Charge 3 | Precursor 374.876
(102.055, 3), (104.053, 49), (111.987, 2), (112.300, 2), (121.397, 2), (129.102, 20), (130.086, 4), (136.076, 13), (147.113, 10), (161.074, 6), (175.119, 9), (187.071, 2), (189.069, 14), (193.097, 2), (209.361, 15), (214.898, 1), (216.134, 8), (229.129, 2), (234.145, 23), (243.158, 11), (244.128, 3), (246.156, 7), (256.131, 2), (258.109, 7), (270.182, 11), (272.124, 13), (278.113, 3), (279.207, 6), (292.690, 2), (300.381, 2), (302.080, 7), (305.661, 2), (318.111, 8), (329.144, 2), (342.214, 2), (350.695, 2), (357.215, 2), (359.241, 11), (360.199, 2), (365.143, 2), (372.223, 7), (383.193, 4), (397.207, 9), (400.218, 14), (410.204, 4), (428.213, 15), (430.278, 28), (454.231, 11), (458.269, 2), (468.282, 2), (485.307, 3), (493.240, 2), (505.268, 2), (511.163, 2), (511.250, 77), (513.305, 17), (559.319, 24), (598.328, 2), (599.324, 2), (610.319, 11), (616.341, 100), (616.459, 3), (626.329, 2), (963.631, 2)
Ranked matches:
1) IKDGVVGGYSK (0.99)
Mods: none | Monoisotopic mass: 1121.6081 Da | Intensity explained: 38% | Bonds covered: 8 of 10 | Protein: Uncharacterized protein (BSQ49_09855, A0A3S6QQW6) | Residues: 24-34 | Species: Liquorilactobacillus hordei
Fragment ions:
(102.055, 3) ?, (104.053, 49) ?, (111.987, 2) ?, (112.300, 2) ?, (121.397, 2) ?, (129.102, 20) y1-H2O, (130.086, 4) y1-NH3, (136.076, 13) immonium Y, (147.113, 10) y1, (161.074, 6) ?, (175.119, 9) ?, (187.071, 2) ?, (189.069, 14) ?, (193.097, 2) ?, (209.361, 15) ?, (214.898, 1) ?, (216.134, 8) y2-H2O, (229.129, 2) ?, (234.145, 23) y2, (243.158, 11) ?, (244.128, 3) ?, (246.156, 7) ?, (256.131, 2) y5++, (258.109, 7) ?, (270.182, 11) ?, (272.124, 13) internal-DGV, (278.113, 3) internal-GGY, (279.207, 6) ?, (292.690, 2) ?, (300.381, 2) ?, (302.080, 7) ?, (305.661, 2) y6++, (318.111, 8) ?, (329.144, 2) ?, (342.214, 2) ?, (350.695, 2) ?, (357.215, 2) b3, (359.241, 11) ?, (360.199, 2) ?, (365.143, 2) internal-GGYS, (372.223, 7) ?, (383.193, 4) ?, (397.207, 9) y3, (400.218, 14) internal-KDGV, (410.204, 4) ?, (428.213, 15) ?, (430.278, 28) ?, (454.231, 11) y4, (458.269, 2) ?, (468.282, 2) ?, (485.307, 3) a5, (493.240, 2) y5-H2O, (505.268, 2) y10++, (511.163, 2) ?, (511.250, 77) y5, (513.305, 17) b5, (559.319, 24) ?, (598.328, 2) ?, (599.324, 2) ?, (610.319, 11) y6, (616.341, 100) ?, (616.459, 3) ?, (626.329, 2) ?, (963.631, 2) ?

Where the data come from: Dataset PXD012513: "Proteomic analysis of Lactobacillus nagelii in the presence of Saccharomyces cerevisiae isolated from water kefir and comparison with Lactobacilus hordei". Experimental condition: organism: Liquorilactobacillus hordei; strain: TMW 1.1822; material: whole culture cells; treatment: none (single culture); time: 10 hour; medium: water kefir medium. Enzyme used for proteolysis: trypsin. Mass spectrometer: Q Exactive HF. Fragmentation method: HCD.